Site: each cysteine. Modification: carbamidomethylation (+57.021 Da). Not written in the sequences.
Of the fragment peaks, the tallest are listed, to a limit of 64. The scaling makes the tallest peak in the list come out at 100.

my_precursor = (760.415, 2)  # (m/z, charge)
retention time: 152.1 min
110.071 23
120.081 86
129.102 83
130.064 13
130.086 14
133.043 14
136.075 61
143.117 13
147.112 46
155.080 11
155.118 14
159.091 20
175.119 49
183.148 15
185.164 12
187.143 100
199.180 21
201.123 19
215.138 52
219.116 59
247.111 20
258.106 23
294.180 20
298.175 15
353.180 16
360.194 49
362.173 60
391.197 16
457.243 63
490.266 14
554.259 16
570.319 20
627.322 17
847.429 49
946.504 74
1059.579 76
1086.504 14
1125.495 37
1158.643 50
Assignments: 187.143 (a_2+), 120.081 (imm(F)), 129.102 (y_1-H2O+), 1059.579 (y_8+), 946.504 (y_7+), 457.243 (y_3+), 136.075 (imm(Y)), 362.173 (b_3+), 219.116 (int. M[Oxidation]V-CO), 215.138 (b_2+), 1158.643 (y_9+), 847.429 (y_6+), 360.194 (int. LM[Oxidation]V), 147.112 (y_1+), 570.319 (y_4+), 247.111 (int. M[Oxidation]V), 294.180 (y_2+), 391.197 (int. NYI), 554.259 (int. NYIY), 298.175 (b_3-CH4SO+), 490.266 (int. LVNY), 130.086 (y_1-NH3+)
Assignment: TLM[Oxidation]VLVNYIYFK (99%)
Share of listed intensity explained: 76%; Bonds covered: 9 of 11; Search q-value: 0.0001; Order not shown by the fragments: T1-L2, N7-Y8

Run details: The proteins had been digested by trypsin. Instrument: Q Exactive Plus.